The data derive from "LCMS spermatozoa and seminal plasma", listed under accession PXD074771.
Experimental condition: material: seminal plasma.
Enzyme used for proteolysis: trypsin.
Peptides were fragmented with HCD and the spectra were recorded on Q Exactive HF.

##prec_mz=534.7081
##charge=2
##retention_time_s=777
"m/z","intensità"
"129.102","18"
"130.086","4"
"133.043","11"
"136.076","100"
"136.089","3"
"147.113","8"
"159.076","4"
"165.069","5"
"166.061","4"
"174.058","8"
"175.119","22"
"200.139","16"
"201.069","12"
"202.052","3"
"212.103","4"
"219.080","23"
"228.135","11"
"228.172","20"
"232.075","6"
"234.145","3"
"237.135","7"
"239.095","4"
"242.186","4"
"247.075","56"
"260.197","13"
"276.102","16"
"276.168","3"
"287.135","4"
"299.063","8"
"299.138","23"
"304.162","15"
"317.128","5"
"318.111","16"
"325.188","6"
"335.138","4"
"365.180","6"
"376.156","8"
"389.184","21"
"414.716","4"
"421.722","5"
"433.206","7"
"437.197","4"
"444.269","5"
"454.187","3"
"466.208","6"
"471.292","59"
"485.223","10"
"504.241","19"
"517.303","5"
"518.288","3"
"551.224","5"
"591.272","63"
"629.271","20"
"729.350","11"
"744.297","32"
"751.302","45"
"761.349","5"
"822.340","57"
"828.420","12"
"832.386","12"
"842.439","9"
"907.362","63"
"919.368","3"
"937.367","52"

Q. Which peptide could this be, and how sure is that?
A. MDAC[Carbamidomethyl]SAEER
Confidence: 99%
Not ruled out: nothing close

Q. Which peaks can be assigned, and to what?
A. 133.043 (imm. C(cam)), 175.119 (y(1)), 219.080 (a(2)), 247.075 (b(2)), 287.135 (y(2)-NH3), 304.162 (y(2)), 318.111 (b(3)), 376.156 (y(6)^2), 433.206 (y(3)), 504.241 (y(4)), 591.272 (y(5)), 751.302 (y(6)), 822.340 (y(7)), 937.367 (y(8))

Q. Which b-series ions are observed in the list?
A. b2 and b3.

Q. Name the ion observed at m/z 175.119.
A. The signal at m/z 175.119 corresponds to y(1), namely the last residue (R), charge 1+.